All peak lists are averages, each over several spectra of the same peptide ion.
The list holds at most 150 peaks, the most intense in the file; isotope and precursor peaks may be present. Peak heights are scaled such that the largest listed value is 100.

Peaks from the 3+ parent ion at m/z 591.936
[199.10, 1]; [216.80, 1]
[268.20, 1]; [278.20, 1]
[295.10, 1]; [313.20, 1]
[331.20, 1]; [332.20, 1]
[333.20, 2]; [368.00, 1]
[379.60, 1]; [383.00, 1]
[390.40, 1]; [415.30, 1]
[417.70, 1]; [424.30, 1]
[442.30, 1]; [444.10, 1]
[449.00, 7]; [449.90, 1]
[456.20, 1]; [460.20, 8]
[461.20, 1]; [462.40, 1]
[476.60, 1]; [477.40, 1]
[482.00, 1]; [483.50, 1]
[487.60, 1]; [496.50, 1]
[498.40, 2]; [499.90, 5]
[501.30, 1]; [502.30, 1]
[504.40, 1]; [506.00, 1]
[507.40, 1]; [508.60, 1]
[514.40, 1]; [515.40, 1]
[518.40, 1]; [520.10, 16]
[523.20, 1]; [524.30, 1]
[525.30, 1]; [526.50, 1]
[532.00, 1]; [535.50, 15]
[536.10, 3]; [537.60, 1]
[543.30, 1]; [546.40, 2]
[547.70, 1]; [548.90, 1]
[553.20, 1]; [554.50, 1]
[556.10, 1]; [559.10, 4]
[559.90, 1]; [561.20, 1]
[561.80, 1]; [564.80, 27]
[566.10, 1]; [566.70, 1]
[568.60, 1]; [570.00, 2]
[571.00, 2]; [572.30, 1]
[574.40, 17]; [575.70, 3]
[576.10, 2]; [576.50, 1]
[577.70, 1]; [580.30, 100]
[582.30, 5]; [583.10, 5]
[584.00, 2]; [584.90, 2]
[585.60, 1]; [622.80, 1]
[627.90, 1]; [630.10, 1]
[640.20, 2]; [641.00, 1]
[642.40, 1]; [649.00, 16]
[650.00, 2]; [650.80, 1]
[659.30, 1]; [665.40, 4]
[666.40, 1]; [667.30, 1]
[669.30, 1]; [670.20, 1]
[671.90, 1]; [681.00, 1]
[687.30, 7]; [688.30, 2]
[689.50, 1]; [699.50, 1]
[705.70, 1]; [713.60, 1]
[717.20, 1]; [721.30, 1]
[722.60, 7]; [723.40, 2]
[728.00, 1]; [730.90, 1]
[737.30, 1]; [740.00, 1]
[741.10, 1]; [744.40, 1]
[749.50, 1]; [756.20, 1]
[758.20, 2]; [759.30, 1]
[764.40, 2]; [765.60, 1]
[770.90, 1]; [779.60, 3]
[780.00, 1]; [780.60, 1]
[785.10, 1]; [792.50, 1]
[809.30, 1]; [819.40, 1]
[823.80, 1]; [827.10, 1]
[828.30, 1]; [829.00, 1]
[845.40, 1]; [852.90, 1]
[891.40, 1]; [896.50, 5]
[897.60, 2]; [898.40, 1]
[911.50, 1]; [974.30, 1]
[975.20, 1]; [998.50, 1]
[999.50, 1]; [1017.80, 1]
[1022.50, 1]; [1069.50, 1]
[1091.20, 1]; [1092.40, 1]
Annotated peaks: [(665.40, "y(5)+"), (764.40, "y(6)+ +V"), (499.90, "y(8)++ +SF"), (535.50, "y(9)++ +A"), (584.90, "y(10)++ +V"), (649.00, "y(11)++ +Q"), (722.60, "y(12)++ +M[+15.9949]"), (779.60, "y(13)++ +N"), (520.10, "y(13)+++"), (460.20, "b(4)-H2O+"), (687.30, "b(6)-H2O+"), (461.20, "b(4)-H2O+ M+1"), (666.40, "y(5)+ M+1"), (688.30, "b(6)-H2O+ M+1"), (765.60, "y(6)+ M+1")]
Best hit: ESNM[+15.9949]QVASFVYSHMK - secure
Mods: oxidation on M4
Monoisotopic mass: 1772.7862 Da
Protein's organism: Gallus gallus
Residues whose order the peaks leave open: E1-S2, S8-F9, Y11-K15

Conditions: Biological source: Gallus gallus. Precursor fragmentation: CID. The fragment scans are low resolution (about ±0.5 m/z).